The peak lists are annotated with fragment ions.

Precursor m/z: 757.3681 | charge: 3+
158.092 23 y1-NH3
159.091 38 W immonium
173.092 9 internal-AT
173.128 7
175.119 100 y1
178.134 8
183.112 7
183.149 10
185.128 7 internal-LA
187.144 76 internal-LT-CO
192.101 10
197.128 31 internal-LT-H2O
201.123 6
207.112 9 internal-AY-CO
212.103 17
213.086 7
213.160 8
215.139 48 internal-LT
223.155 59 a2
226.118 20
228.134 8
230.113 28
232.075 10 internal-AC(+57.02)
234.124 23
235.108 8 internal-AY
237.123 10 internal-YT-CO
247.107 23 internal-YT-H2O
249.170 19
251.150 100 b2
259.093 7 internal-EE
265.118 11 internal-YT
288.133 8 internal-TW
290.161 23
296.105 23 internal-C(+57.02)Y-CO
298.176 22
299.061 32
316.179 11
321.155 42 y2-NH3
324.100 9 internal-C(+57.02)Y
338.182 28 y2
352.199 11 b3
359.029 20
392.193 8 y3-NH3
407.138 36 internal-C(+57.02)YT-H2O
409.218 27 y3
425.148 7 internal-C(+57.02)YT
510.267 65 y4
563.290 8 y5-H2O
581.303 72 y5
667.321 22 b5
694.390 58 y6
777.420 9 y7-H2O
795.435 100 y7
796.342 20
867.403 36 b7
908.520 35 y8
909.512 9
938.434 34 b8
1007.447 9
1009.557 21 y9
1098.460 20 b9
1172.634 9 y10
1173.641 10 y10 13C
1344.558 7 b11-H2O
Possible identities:
1. HLTWEEAAC(+57.02)YTLTLATAYR | 0.99
Mods: carbamidomethylation on C9 | Elemental formula: C102H152N26O31S | Calculated monoisotopic mass: 2269.0838 Da | Bond coverage: 15 of 18 | Protein: Crotonyl-CoA carboxylase/reductase (ccrA, A0ABX6EJE4) | Residues: 168-186 | Measured neutral mass: 2269.082 Da | Residues the ladder does not order: H1-L2, W4-E5, E6-A7

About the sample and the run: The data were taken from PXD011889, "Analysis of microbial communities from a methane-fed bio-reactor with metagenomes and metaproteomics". Experimental condition: organism: bioreactor microbial community (Methylocystis, Pseudoxanthomonas, Meiothermus); treatment: methane with selenate as electron acceptor. Digestion protease: trypsin. Tandem mass spectra were obtained on Q Exactive Plus by means of HCD fragmentation.